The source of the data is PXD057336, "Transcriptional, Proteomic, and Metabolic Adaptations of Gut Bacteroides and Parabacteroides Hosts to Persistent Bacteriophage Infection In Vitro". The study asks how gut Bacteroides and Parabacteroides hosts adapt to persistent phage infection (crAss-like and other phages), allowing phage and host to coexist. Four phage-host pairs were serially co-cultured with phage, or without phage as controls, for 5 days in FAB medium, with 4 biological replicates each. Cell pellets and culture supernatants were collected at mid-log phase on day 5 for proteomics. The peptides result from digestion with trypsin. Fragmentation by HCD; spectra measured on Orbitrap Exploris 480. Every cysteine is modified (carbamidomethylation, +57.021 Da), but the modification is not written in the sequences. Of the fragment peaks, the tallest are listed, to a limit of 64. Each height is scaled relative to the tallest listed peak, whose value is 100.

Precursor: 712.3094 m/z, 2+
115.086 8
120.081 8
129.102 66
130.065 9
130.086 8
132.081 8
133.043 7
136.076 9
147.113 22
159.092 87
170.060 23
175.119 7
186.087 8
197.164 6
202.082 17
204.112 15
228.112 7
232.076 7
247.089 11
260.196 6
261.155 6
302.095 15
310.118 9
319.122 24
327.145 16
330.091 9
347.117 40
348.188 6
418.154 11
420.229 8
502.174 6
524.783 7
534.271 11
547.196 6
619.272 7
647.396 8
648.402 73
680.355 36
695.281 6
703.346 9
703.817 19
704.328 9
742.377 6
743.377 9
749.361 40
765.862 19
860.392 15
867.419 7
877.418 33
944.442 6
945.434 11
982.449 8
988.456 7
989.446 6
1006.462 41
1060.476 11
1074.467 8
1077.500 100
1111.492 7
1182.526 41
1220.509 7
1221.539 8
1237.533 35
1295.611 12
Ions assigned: 129.102 y(1)-H2O, 130.086 y(1)-NH3, 133.043 imm. C(cam), 147.113 y(1), 159.092 imm. W, 232.076 internal-CA, 260.196 y(2), 319.122 a(2), 347.117 b(2), 418.154 b(3), 420.229 y(3), 534.271 y(4), 547.196 b(4), 619.272 y(10)^2, 749.361 y(6), 860.392 y(7)-NH3, 877.418 y(7), 988.456 y(8)-H2O, 1006.462 y(8), 1060.476 y(9)-NH3, 1077.500 y(9), 1220.509 y(10)-NH3, 1237.533 y(10)
First choice: WCAEQTNNCIK, probability 0.99
Modified residues: only the fixed ones | Error: +1.6 ppm | Cleavages seen: 9 of 10 | Observed mass: 1422.604 Da | Order not shown by the fragments: T6-N7
Another precursor seems to contribute: KIAEDLNEYSGGK (2+, m/z 712.35): 261.155 y(3), 348.188 y(4), 867.419 y(8), 982.449 y(9), 1111.492 y(10), 1182.526 y(11), 1295.611 y(12)